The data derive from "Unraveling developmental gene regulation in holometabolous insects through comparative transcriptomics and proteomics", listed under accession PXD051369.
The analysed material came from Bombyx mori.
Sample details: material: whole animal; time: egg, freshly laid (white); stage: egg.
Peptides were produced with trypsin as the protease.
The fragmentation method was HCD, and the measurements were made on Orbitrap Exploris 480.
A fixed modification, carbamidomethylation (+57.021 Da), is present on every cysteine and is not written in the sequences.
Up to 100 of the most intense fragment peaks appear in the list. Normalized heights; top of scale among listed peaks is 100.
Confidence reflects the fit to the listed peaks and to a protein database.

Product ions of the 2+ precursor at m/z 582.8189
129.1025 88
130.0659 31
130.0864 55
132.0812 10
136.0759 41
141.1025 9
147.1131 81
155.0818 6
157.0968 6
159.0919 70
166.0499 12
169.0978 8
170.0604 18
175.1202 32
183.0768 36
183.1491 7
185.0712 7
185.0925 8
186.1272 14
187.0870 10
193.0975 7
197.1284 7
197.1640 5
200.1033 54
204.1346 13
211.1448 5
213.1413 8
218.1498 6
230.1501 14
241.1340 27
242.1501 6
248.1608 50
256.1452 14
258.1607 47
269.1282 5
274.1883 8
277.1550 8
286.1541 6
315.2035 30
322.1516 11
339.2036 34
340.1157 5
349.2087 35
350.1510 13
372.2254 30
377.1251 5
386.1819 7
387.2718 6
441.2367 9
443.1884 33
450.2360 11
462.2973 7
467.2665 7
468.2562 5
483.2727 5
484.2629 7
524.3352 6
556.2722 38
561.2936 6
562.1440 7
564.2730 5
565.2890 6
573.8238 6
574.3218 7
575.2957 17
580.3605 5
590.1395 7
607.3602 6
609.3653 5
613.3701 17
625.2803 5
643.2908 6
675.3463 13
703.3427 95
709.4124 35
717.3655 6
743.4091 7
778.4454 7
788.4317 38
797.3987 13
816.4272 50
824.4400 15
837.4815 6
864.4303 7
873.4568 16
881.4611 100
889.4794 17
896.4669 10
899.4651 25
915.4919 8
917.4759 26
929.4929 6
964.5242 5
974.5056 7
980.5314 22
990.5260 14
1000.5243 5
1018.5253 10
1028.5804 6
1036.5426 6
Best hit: [Acetyl]-REDIFITTK [0.90]
Modifications: acetylation on the N-terminus | Chemical formula: C52H85N13O17 | Calculated mass: 1163.6186 Da | Bonds covered: 7 of 8 | Order taken from the database: R1-E2
Marked peaks: y1-H2O = 129.1025 | y1-NH3 = 130.0864 | y1 = 147.1131 | y2-H2O = 230.1501 | y2 = 248.1608 | y3 = 349.2087 | b3 = 443.1884 | b7-H2O²⁺ = 450.2360 | y4 = 462.2973 | b4 = 556.2722 | y5 = 609.3653 | a5 = 675.3463 | b5 = 703.3427 | a6 = 788.4317 | b6 = 816.4272 | y7 = 837.4815 | a7 = 889.4794 | b7-H2O = 899.4651 | b7 = 917.4759 | a8 = 990.5260 | b8-H2O = 1000.5243 | b8 = 1018.5253